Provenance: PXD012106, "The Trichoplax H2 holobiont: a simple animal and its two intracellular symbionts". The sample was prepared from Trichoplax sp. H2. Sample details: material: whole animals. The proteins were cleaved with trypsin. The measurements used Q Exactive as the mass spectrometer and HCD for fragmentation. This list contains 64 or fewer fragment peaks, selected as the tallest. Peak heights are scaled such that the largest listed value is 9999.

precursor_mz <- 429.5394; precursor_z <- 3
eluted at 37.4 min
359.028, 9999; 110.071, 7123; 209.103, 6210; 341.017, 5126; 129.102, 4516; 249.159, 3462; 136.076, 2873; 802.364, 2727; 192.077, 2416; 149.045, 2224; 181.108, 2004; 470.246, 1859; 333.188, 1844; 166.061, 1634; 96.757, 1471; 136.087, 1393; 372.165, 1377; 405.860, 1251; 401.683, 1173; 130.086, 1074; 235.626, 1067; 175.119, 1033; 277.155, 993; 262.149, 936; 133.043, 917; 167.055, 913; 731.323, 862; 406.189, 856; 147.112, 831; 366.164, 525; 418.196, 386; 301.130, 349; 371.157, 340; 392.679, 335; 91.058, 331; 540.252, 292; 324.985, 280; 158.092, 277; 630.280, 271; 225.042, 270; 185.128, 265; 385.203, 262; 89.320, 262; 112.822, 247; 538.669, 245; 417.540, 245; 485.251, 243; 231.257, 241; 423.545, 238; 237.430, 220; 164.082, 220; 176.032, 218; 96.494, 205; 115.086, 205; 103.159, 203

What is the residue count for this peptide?
11 residues long.

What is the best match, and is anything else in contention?
1. AHYIATC(cam)HASR (99%)

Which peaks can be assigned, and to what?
[(110.07, "immonium H"), (133.04, "immonium C(cam)"), (136.08, "immonium Y"), (158.09, "y1-NH3"), (175.12, "y1"), (181.11, "a2"), (185.13, "IA internal"), (209.10, "b2"), (235.63, "y4²⁺"), (249.16, "YI-CO internal"), (262.15, "y2"), (277.16, "YI internal"), (301.13, "HY internal"), (333.19, "y3"), (366.16, "y6²⁺"), (372.17, "b3"), (392.68, "y7-H2O²⁺"), (401.68, "y7²⁺"), (405.86, "y10³⁺"), (470.25, "y4"), (485.25, "b4"), (630.28, "y5"), (731.32, "y6"), (802.36, "y7")]